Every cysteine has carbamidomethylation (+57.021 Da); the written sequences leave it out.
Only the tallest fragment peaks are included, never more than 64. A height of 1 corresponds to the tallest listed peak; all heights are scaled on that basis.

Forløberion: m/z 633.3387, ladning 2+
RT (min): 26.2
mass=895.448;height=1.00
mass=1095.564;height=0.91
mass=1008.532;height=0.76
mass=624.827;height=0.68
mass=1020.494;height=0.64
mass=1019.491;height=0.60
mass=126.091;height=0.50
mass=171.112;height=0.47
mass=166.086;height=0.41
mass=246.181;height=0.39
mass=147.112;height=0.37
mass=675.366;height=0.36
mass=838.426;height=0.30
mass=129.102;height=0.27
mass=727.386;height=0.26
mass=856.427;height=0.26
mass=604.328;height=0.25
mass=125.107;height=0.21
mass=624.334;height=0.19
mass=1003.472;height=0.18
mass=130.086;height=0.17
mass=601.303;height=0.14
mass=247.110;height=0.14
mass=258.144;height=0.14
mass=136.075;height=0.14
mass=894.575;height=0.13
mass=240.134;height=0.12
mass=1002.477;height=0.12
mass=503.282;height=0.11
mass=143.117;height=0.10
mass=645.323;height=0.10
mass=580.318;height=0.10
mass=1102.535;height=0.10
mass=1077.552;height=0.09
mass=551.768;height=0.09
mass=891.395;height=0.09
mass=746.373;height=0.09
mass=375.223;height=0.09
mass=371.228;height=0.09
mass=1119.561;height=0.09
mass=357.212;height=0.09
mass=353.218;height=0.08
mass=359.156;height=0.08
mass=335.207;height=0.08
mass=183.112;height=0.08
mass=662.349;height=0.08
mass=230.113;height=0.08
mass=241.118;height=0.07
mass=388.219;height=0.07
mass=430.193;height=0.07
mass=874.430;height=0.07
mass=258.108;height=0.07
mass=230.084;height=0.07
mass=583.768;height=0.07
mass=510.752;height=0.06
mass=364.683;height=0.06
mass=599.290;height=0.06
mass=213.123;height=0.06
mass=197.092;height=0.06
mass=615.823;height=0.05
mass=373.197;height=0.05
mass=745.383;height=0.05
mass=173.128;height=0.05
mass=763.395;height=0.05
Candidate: (+42.01)-KSLGYATQEVK
Probability: 90%
Modifications: acetylation on the N-terminus | Molecular formula: C56H92N14O19 | Theoretical neutral mass: 1264.6663 Da | Precursor mass error: -2.7 ppm | Explained intensity: 72% | Bonds covered: 10 of 10 | Protein match: SusC-like TonB-dependent receptor (Fjoh_0403, A5FMY7) | Residues: 117-127 | Taxon: Flavobacterium johnsoniae | Measured neutral mass: 1264.663 Da | Order not shown by the fragments: none
Fragment annotation: 895.448: y8, 1095.564: y10, 1008.532: y9, 624.827: prec-NH3 2+, 1020.494: b9, 171.112: b1, 246.181: y2, 147.112: y1, 675.366: y6, 838.426: y7, 129.102: y1-H2O, 604.328: y5, 624.334: prec-H2O 2+, 1003.472: b9-NH3, 130.086: y1-NH3, 258.144: b2, 136.075: Imm-Y, 240.134: b2-H2O, 1002.477: b9-H2O, 503.282: y4, 143.117: a1, 645.323: b6-NH3, 1102.535: b10-NH3, 1077.552: y10-H2O, 551.768: b10-NH3 2+, 746.373: b7-NH3, 375.223: y3, 371.228: b3, 1119.561: b10, 357.212: y3-H2O, 353.218: b3-H2O, 359.156: TQE internal, 662.349: b6, 230.113: TQ internal, 241.118: b2-NH3, 430.193: ATQE internal, 874.430: b8-NH3, 258.108: QE internal, 510.752: b9 2+, 373.197: b7-H2O 2+, 745.383: b7-H2O, 763.395: b7

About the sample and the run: Sample species: Flavobacterium johnsoniae UW101. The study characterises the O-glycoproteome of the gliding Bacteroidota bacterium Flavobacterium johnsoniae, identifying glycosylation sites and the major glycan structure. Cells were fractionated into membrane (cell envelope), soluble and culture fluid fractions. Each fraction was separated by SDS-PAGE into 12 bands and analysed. Recorded for this sample: strain: UW101; extract: SDS-PAGE gel bands, trypsin digest. The protein sample was treated with trypsin for digestion. What were the spectra measured on? Orbitrap Fusion Lumos.